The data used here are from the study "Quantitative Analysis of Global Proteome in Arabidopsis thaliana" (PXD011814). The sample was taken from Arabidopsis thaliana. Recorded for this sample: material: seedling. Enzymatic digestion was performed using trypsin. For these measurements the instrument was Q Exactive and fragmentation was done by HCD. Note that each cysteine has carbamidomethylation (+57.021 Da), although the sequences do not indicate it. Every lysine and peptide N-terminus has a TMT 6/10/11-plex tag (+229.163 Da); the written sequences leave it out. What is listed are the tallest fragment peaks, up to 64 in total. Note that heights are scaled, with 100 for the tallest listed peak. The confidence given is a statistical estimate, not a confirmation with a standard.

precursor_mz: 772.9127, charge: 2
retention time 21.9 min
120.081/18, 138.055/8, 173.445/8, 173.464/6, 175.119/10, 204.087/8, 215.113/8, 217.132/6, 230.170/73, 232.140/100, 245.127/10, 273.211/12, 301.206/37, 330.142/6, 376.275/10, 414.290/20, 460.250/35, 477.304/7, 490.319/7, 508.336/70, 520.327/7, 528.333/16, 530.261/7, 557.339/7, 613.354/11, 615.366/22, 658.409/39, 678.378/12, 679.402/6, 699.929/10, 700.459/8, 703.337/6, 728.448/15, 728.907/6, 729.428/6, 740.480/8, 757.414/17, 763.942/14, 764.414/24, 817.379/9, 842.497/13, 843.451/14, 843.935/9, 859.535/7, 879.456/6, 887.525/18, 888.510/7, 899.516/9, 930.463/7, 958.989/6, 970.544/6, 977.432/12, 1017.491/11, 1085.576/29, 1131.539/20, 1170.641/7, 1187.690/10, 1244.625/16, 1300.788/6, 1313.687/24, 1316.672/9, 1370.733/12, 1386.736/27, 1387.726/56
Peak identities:
  175.119 y1 +R
  232.140 y2 +G
  460.250 y4 +LD
  703.337 y7 +GAD
  817.379 y8 +N
  930.463 y9 +L
  1017.491 y10 +S
  1131.539 y11 +N
  1244.625 y12 +I
  301.206 b1 +A
  414.290 b2 +I
  528.333 b3 +N
  615.366 b4 +S
  728.448 b5 +L
  842.497 b6 +N
  899.516 b7 +G
  970.544 b8 +A
  1085.576 b9 +D
  1313.687 b11 +LD
  215.113 y2-NH3
  330.142 y3-NH3
  273.211 a1
  700.459 a5
  230.170 whole tag
Putative IDs:
1. AINSLNGADLDGR, very high, 99%
Theoretical neutral mass: 1543.8157 Da; Error: -3.2 ppm; Explained intensity: 49%; Cleavages seen: 11 of 12; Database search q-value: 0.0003; Stretches of unproven order: L10-D11